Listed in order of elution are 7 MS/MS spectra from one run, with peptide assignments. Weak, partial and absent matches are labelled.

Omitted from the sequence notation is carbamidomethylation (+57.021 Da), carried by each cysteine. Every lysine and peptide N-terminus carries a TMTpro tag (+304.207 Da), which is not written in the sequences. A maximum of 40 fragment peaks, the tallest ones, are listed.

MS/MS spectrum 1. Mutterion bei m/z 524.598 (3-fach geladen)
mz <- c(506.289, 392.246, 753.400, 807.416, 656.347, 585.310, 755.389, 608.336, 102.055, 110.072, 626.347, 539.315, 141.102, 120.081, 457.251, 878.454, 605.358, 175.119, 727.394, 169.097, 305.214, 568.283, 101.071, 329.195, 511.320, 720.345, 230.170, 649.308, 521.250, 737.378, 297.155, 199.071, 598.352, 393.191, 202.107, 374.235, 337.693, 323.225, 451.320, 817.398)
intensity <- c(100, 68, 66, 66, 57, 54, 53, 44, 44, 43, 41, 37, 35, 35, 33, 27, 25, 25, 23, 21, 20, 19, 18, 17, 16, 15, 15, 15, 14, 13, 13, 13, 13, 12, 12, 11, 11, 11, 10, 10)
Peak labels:
175.12,y1 +R
393.19,y3 +AM(+15.99)
521.25,y4 +Q
649.31,y5 +Q
720.35,y6 +A
817.40,y7 +P
392.25,b1 +S
539.32,b2 +F
626.35,b3 +S
755.39,b4 +E
329.20,y3-CH4SO
457.25,y4-CH4SO
585.31,y5-CH4SO
656.35,y6-CH4SO
753.40,y7-CH4SO
608.34,b3-H2O
737.38,b4-H2O
511.32,a2
598.35,a3
727.39,a4
297.16,internal PAQ
101.07,imm. Q
102.06,imm. E
120.08,imm. F
305.21,whole tag
Plausible peptides:
1. SFSEPAQQAM(+15.99)R [0.99]
Modified residues: oxidation on M10
Taxon: Homo sapiens
Termini: one end was not made by the enzyme

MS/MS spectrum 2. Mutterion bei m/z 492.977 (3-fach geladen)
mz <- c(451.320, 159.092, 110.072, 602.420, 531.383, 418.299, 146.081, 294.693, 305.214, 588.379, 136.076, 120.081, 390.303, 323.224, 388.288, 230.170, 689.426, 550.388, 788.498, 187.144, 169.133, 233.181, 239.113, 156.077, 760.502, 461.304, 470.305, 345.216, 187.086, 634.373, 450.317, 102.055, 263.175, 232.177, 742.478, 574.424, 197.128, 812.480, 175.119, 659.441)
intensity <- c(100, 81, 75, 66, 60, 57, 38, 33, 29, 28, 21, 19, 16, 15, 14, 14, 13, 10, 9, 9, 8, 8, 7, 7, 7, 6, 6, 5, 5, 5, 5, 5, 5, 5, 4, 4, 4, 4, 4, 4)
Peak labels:
451.32,y1 +K
588.38,y2 +H
294.69,y2²⁺
689.43,y3 +T
345.22,y3²⁺
418.30,b1 +L
531.38,b2 +L
602.42,b3 +A
788.50,b4 +W
390.30,a1
574.42,a3
760.50,a4
239.11,internal TH
110.07,imm. H
159.09,imm. W
305.21,whole tag
Plausible peptides:
1. LLAWTHK [0.98]
Modified residues: only the fixed ones
Taxon: Homo sapiens
Termini: one end was not made by the enzyme

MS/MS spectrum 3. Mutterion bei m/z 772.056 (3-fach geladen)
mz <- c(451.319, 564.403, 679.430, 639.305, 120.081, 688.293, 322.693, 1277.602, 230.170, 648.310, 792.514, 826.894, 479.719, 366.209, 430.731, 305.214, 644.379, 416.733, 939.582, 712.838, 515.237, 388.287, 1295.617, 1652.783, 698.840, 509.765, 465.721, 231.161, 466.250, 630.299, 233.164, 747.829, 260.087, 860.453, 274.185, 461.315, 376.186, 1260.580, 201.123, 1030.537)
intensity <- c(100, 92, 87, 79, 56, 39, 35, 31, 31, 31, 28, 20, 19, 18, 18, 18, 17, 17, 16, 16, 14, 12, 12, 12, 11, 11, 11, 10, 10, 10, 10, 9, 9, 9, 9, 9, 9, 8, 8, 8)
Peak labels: -
Plausible peptides: unidentified

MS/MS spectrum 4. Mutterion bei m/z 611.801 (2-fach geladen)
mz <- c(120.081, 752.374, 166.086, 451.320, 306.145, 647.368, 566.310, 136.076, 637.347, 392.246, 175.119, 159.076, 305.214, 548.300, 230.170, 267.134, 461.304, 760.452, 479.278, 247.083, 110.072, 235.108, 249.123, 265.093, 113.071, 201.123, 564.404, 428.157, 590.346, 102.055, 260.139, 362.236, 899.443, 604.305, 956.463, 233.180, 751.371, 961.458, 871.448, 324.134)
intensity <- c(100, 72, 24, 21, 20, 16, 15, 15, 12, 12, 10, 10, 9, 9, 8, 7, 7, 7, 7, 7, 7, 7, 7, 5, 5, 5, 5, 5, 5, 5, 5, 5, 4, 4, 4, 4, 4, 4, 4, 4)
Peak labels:
166.09,y1 +F
267.13,y2 +T
392.25,b1 +S
479.28,b2 +S
566.31,b3 +S
637.35,b4 +A
752.37,b5 +D
899.44,b6 +F
956.46,b7 +G
249.12,y2-H2O
306.15,y3-H2O
548.30,b3-H2O
871.45,a6
159.08,internal SA
120.08,imm. F
305.21,whole tag
Plausible peptides:
1. SSSADFGTF [0.99]
Modified residues: only the fixed ones
Taxon: Homo sapiens
Termini: one end was not made by the enzyme

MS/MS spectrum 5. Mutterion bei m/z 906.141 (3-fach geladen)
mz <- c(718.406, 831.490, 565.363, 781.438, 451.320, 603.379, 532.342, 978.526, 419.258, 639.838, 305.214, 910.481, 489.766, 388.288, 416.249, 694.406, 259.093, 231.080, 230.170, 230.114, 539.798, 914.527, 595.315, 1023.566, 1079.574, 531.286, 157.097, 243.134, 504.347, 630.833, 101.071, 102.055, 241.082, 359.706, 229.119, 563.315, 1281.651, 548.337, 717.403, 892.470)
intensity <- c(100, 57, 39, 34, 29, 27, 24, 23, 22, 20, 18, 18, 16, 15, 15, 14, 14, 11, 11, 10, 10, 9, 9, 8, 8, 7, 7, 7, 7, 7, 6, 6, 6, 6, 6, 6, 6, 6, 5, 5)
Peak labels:
451.32,y1 +K
565.36,y2 +N
694.41,y3 +E
781.44,y4 +S
910.48,y5 +E
1023.57,y6 +L
1281.65,y8 +EE
419.26,b1 +N
532.34,b2 +I
603.38,b3 +A
718.41,b4 +D
831.49,b5 +L
978.53,b6 +M(+15.99)
1079.57,b7 +T
548.34,y2-NH3
892.47,y5-H2O
914.53,b6-CH4SO
504.35,a2
157.10,internal GV
229.12,internal DL
230.11,internal TQ
241.08,internal EE-H2O
243.13,internal EL
259.09,internal EE
101.07,imm. Q
102.06,imm. E
305.21,whole tag
Plausible peptides:
1. NIADLM(+15.99)TQAGVEELESENK as its M+1 isotope [0.99]
Modified residues: oxidation on M6
Taxon: Homo sapiens

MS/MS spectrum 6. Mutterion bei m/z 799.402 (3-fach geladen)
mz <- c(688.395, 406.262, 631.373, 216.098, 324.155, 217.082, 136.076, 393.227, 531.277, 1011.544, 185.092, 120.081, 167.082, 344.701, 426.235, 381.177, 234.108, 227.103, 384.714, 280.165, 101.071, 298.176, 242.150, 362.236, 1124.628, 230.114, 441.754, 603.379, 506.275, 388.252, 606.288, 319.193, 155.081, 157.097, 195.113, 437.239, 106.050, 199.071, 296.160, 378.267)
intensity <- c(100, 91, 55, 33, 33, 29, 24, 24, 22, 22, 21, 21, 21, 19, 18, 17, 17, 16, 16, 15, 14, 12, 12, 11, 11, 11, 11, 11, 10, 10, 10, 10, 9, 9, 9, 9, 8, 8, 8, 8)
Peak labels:
106.05,y1 +S
234.11,y2 +Q
531.28,y5 +PSL
406.26,b1 +T
631.37,b3 +PQ
688.40,b4 +G
1011.54,b7 +PPE
1124.63,b8 +I
216.10,y2-H2O
217.08,y2-NH3
378.27,a1
603.38,a3
155.08,internal GP
157.10,internal PS-CO
167.08,internal PS-H2O
185.09,internal PS
195.11,internal PP
227.10,internal PE
230.11,internal TQ
242.15,internal LQ
280.17,internal PSL-H2O
298.18,internal PSL
324.16,internal PPE
381.18,internal GPPE
426.24,internal PSLQ
437.24,internal PPEI
606.29,internal PQGPPE
101.07,imm. Q
120.08,imm. F
136.08,imm. Y
Plausible peptides:
1. TPQGPPEIYSDTQFPSLQS [0.90]
Modified residues: only the fixed ones
Taxon: Homo sapiens
Termini: one end was not made by the enzyme

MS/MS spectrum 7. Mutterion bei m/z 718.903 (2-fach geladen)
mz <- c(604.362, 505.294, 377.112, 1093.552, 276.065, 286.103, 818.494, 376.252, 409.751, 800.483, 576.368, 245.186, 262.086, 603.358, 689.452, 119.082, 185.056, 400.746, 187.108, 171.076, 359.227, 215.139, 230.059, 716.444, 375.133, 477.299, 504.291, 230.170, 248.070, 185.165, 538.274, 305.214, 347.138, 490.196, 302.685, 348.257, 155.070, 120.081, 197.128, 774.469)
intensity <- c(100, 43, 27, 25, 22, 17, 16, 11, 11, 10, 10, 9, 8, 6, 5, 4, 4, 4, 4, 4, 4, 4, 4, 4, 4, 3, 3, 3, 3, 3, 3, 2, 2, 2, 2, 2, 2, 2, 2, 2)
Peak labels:
245.19,y2 +LL
376.25,b1 +A
505.29,b2 +E
604.36,b3 +V
818.49,b5 +IT
1093.55,b7 +CD
800.48,b5-H2O
348.26,a1
477.30,a2
576.37,a3
197.13,internal IT-H2O
215.14,internal IT
248.07,internal CD-CO
262.09,internal TC
276.07,internal CD
375.13,internal CDV
377.11,internal TCD
490.20,internal ITCD
305.21,whole tag
Plausible peptides:
1. AEVITCDVLL [0.99]
Modified residues: only the fixed ones
Taxon: Homo sapiens
Termini: one end was not made by the enzyme

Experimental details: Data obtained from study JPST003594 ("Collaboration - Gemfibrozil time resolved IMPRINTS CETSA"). The sample derives from Homo sapiens. Time-resolved IMPRINTS-CETSA (thermal shift proteomics) study of PC3 prostate cancer cells treated with 1 mM gemfibrozil, to find proteins whose thermal stability changes over time after treatment. DMSO control and four treatment times (30 min, 2 h, 6 h, 12 h) in three biological replicates were TMT16-multiplexed per heating temperature and fractionated before LC-MS. Sample conditions: strain: PC3; fraction: 5. The proteins had been digested by trypsin. Note that the data were acquired on Q Exactive with HCD fragmentation.